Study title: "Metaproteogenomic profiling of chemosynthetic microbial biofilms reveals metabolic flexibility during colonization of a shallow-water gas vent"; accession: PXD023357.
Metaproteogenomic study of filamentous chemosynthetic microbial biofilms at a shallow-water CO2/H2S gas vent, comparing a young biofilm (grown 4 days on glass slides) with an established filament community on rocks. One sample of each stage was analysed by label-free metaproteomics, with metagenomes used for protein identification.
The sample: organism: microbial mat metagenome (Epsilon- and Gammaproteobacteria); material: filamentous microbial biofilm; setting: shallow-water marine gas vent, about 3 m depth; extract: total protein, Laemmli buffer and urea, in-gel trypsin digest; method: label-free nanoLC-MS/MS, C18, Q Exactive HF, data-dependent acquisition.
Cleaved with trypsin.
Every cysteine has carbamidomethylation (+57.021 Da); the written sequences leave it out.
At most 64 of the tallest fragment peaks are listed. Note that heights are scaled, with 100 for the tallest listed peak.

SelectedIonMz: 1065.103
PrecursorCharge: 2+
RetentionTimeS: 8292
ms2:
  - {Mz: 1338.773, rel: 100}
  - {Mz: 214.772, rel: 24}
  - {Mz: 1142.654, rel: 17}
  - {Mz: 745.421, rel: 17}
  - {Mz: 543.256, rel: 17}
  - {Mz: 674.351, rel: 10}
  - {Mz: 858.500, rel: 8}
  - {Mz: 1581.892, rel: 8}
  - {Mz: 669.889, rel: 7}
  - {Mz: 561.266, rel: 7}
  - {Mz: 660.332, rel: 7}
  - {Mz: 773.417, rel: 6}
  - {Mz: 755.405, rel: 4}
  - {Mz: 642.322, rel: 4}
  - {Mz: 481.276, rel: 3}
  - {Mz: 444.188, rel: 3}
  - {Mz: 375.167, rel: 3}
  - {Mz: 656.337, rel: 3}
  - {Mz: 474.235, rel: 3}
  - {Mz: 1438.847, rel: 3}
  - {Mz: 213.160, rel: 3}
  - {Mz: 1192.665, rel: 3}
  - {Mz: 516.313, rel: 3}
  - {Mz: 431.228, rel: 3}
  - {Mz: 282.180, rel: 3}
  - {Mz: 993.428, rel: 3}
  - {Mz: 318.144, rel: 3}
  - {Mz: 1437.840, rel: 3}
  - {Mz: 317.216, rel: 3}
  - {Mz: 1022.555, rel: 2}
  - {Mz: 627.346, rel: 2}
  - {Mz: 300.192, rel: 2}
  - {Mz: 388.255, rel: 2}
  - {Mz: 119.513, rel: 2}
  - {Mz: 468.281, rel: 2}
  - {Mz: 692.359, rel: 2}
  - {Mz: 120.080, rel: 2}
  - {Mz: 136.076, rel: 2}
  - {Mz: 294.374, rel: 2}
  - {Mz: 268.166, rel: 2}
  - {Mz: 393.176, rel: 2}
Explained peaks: 317.216 -> y3, 388.255 -> y4, 516.313 -> y5, 745.421 -> y7, 858.500 -> y8, 1142.654 -> y11, 1338.773 -> y13, 669.889 -> y13^2, 1437.840 -> y14, 1581.892 -> y16, 213.160 -> b2, 300.192 -> b3, 692.359 -> b7, 627.346 -> y6-NH3, 282.180 -> b3-H2O, 674.351 -> b7-H2O, 773.417 -> b8-H2O, 393.176 -> int SFTG, 481.276 -> int PVGNI, 120.080 -> imm(F), 1438.847 -> y14+i
Assignment: VLSFTGSVPVGNIITQQAGIK (0.99)
PTMs: none
Explained intensity: 67%
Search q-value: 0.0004
Precursor neutral mass: 2128.191 Da
Residues whose order the peaks leave open: V1-L2, F4-T5, G6-S7, P9-V10, G11-I13, T15-Q16, G19-K21